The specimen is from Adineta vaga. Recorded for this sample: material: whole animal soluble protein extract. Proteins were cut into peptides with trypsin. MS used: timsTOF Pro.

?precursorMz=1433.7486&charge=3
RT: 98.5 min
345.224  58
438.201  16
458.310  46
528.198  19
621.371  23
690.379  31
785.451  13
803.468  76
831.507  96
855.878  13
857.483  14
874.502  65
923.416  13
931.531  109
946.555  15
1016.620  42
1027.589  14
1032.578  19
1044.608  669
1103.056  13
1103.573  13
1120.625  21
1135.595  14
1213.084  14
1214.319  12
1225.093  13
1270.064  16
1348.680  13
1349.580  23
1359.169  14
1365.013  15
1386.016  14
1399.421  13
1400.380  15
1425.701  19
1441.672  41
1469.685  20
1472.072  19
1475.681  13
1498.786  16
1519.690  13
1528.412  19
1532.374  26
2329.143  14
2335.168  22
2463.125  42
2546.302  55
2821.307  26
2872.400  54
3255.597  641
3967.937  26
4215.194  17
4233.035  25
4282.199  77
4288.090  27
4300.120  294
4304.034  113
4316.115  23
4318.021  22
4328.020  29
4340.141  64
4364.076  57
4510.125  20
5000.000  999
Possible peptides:
1. LQLYTAIAGIPPQDC(+57.02)LPIMLDVGTNNEEISSNPLYIGLR (probable, 90%)
Elemental formula: C191H308N48O60S2
Mass error: +6.3 ppm
Intensity explained: 44%
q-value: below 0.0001
Order not shown by the fragments: L1-A6, P11-I18, M19-S30, S31-N32, P33-L34, G37-R39
Labelled peaks:
345.22  y3
438.20  int(PPQD)
458.31  y4
621.37  y5
690.38  b6
785.45  b7-H2O
803.47  b7
831.51  y7
857.48  b8-NH3
874.50  b8
931.53  b9
1016.62  a10
1027.59  b10-NH3
1032.58  y9
1044.61  b10
2335.17  y21
3255.60  y29